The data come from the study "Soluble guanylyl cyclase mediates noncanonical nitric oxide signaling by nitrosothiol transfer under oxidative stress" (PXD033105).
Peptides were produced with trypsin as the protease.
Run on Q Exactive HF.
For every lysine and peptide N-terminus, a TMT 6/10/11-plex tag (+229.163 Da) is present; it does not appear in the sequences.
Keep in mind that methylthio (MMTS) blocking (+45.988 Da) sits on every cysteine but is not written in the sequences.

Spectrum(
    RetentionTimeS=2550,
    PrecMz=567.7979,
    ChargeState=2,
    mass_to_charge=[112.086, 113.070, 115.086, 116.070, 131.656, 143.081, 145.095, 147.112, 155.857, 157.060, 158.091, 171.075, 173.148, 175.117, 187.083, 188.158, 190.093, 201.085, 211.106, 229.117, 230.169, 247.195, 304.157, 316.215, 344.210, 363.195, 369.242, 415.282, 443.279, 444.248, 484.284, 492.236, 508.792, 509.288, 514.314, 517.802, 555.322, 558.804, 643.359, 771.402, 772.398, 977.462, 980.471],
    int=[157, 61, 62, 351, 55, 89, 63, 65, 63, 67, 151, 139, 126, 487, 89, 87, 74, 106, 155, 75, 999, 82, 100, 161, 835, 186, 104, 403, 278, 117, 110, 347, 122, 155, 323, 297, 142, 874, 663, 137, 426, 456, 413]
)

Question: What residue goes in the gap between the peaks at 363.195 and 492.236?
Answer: The match is glutamate (E): gap 129.041, residue mass 129.043.

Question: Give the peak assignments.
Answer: 175.117 -> y_1 +R, 363.195 -> y_3 +ST, 492.236 -> y_4 +E, 344.210 -> b_1 +N, 443.279 -> b_2 +V, 514.314 -> b_3 +A, 643.359 -> b_4 +E, 772.398 -> b_5 +E, 158.091 -> y_1-NH3, 316.215 -> a_1, 415.282 -> a_2, 201.085 -> int(AE), 112.086 -> imm R-NH3, 230.169 -> whole tag

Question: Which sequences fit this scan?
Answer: NVAEESTR
Conf.: confident

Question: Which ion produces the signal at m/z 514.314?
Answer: The peak at m/z 514.314 is b_3: the first 3 residues (NVA), charge 1+.

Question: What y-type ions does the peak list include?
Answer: y1, y3 and y4.

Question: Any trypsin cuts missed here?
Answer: Missed cleavages: none.

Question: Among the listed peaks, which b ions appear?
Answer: b1, b2, b3, b4 and b5.